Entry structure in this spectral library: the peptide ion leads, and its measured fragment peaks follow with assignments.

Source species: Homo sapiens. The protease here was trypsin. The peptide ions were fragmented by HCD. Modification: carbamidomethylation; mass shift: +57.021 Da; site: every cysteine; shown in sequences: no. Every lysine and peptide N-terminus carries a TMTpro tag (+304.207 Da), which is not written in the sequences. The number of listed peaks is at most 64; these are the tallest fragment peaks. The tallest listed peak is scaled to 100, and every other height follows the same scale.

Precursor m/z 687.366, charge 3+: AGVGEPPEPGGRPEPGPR
112.087 4 imm(R-NH3)
175.119 9 y1
187.071 4 int GE
195.112 4 int PP
199.108 3 int EP-CO
227.103 5 int EP
230.170 4
255.145 4 y2-NH3
296.160 3
305.215 4 whole tag
324.155 12 int EPP
348.256 4 a1
368.204 3 int PGGR
376.252 10 b1
409.219 11 y4-NH3
426.245 76 y4
433.274 8 b2
501.759 13 y10-NH3++
504.347 6 a3
510.272 65 y10++
532.342 14 b3
589.363 17 b4
594.298 11 int PEPGGR
623.319 7 y12++
641.831 4
650.836 3
652.340 21 y6
663.332 25 y13-NH3++
671.845 100 y13++
690.410 15 a5
718.405 66 b5
764.876 4 y15++
803.928 4
817.925 11 b14++
842.921 5 y17++
863.437 7
878.439 3
889.450 4
900.417 3
905.456 7 y9-NH3
917.445 13
941.466 6
943.973 4
949.477 7
949.976 26
950.475 38
952.482 23
959.503 9
977.514 4
1002.509 28 y10-NH3
1019.535 15 y10
1041.552 7 b8
1131.551 5 y11-NH3
1185.597 5
1186.587 7
1228.604 11 y12-NH3
1245.629 4 y12
1282.649 5
1300.666 3
1325.656 14 y13-NH3
1342.683 10 y13
1474.704 6
1479.715 3
1511.728 4 y15-NH3
Confidence: very high, 99%

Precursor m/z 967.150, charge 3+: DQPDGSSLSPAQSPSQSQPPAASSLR
141.102 7 int PA-CO
157.097 6 int SP-CO
169.097 10 int PA
175.119 9 y1
185.092 9 int SP
186.123 5
198.087 5 int QS-H2O
199.071 3
213.087 4 int PD
216.097 9 int QS
256.129 4 int SPA
270.108 5 int PDG
295.139 7 int QSP-H2O
297.155 16 int PAQ
313.150 7 int QSP
337.187 3 int PPAA
351.200 7 y7++
366.176 3
375.234 5 y3
382.171 6
384.187 13 int SPAQ
399.726 15 y8++
400.181 6 int QSPS
409.204 5
417.208 3
420.242 17 b1
462.266 9 y4
478.225 3
510.229 3
520.306 4 a2
528.239 6 int PSQSQ
533.303 9 y5
548.300 37 b2
604.339 5 y6
701.391 19 y7
760.379 18 b4
780.434 4 y8-H2O
781.419 11 y8-NH3
798.443 100 y8
817.400 8 b5
886.422 5 b6-H2O
904.432 12 b6
909.480 3 y9-NH3
926.502 9 y9
973.453 17 b7-H2O
991.464 17 b7
1013.534 18 y10
1076.552 6 a8
1086.536 6 b8-H2O
1104.547 13 b8
1141.593 4 y11
1163.584 5 a9
1173.569 12 b9-H2O
1191.578 25 b9
1228.623 5 y12
1308.659 4 y13-NH3
1325.676 32 y13
1326.678 36 y13 iso1
1359.669 5 b11
1412.707 12 y14
1413.711 16 y14 iso1
1488.725 3
1708.854 5 y17
1709.857 9 y17 iso1
Confidence: very high, 99%

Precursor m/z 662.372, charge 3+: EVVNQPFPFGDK
110.071 23
115.050 4
120.081 40 imm(F)
136.075 11
159.091 5
175.119 9
209.056 4
209.092 3
214.118 12 int VN
217.133 66 int PF-CO
226.082 10
230.171 19
232.179 3
233.180 6
243.109 18 int NQ
245.128 17 int PF
302.149 4 int PFG
305.215 22 whole tag
316.701 7
323.226 4
325.150 4
373.723 7
388.289 11
390.304 5
406.262 6 a1
417.176 4 int PFGD
418.300 12
434.256 54 b1
434.750 14
437.752 13
451.321 61 y1
505.331 10 a2
508.341 4
515.314 4 b2-H2O
529.308 4
531.384 4
533.326 100 b2
547.342 4
548.376 6
564.406 4
566.347 13 y2
569.326 3
595.373 5
604.400 7 a3
614.381 5 b3-H2O
623.368 58 y3
632.394 83 b3
718.445 5 a4
746.436 41 b4
763.464 17
770.437 30 y4
830.495 4
846.501 11 a5
857.470 9 b5-NH3
867.489 60 y5
874.495 57 b5
1014.559 3 y6
1015.563 4 y6 iso1
1119.619 4
1163.745 5
1164.733 7
1167.743 4
1168.745 5
1169.751 6
Confidence: very high, 99%

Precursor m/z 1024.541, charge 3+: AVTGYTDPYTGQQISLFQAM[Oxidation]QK
110.071 4
112.505 5
120.081 11 imm(F)
136.076 21 imm(Y)
138.055 4
175.119 7
186.087 7 int GQ
227.755 9
230.171 6
233.128 12 int PY-CO
233.181 4
240.098 5
257.124 4 int QQ
261.123 8 int PY
276.135 5 int FQ
287.135 7 int TGQ
305.215 11 whole tag
314.146 6 int GQQ
344.160 5 int PYT-H2O
362.171 9 int PYT
376.253 14 b1
398.731 4
415.193 3 int TGQQ
451.322 40 y1
475.321 19 b2
522.358 15
547.250 6 int PYTGQ
548.373 5 a3
555.293 6
555.795 7
562.357 8 y2-NH3
576.370 14 b3
579.379 17 y2
633.389 16 b4
662.416 16 y3-CH4SO
675.308 7 int PYTGQQ
687.349 5
726.416 14 y3
733.453 17 y4-CH4SO
768.460 5 a5
782.421 4
796.452 21 b5
797.452 23 y4
843.916 4
845.497 4
853.470 3
861.512 10 y5-CH4SO
897.501 13 b6
925.511 8 y5
983.488 4
994.521 5 b7-H2O
1008.583 12 y6-CH4SO
1012.526 100 b7
1054.530 5
1055.537 5
1072.582 10 y6
1185.672 3 y7
1208.702 5 y8-CH4SO
1209.698 5 y8-CH4SO iso1
1244.651 5 a9
1272.652 17 b9
1373.691 4 b10
1430.706 4 b11
1558.777 4 b12
Confidence: very high, 99%

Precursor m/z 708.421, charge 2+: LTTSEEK
179.171 5
230.172 54
232.179 11
233.182 17
305.216 53 whole tag
346.243 9
388.289 17
390.232 83
390.305 30 a1
418.301 58 b1
451.322 55 y1
501.338 5 b2-H2O
505.264 10
519.348 31 b2
548.374 75
580.364 29 y2
592.401 5 a3
602.385 6 b3-H2O
620.397 20 b3
634.302 7
638.310 5
641.861 45
649.422 12
679.433 5
686.409 5
699.914 6
735.350 13
767.357 6
778.464 11
796.439 26 y4
808.476 6 a5
818.462 6 b5-H2O
836.470 29 b5
850.398 6
868.401 6
875.479 7
893.490 100
897.485 28 y5
937.516 6 a6
965.514 33 b6
983.527 12
998.535 45 y6
1103.576 8
1104.568 8
1107.585 5
1109.582 5
1110.586 7
1111.619 19
1121.585 9
1126.590 6
1127.590 8
1183.661 8
1186.662 16
1236.674 7
1237.669 10
1240.677 10
1241.688 13
1243.682 10
1253.699 18
1254.694 37
1255.693 48
1257.699 42
1258.700 74
1260.707 89
Confidence: high, 90%

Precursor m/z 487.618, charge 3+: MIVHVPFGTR
110.071 100 imm(H)
112.087 1 imm(R-NH3)
115.087 1
120.081 1 imm(F)
158.092 3 y1-NH3
166.061 1
175.119 7 y1
209.140 5 int VH-CO
217.133 6 int PF-CO
218.056 1
237.135 3 int VH
245.128 3 int PF
259.140 1 y2-NH3
289.158 4 y5++
302.150 3 int PFG
305.215 2 whole tag
316.161 3 y3-NH3
333.188 3 y3
371.243 2
376.253 1
379.240 1
385.187 1
393.238 6 b4++
403.197 1 int PFGT
408.261 2 a1
436.256 18 b1
463.230 3 y4-NH3
480.256 6 y4
517.276 2
521.345 4 a2
533.282 1
548.343 1
549.339 37 b2
559.298 3 y5-H2O
560.282 7 y5-NH3
577.308 58 y5
620.413 5 a3
647.406 2
648.408 61 b3
676.375 8 y6
757.474 2 a4
785.466 3 b4
813.435 5 y7
912.504 1 y8
Confidence: very high, 99%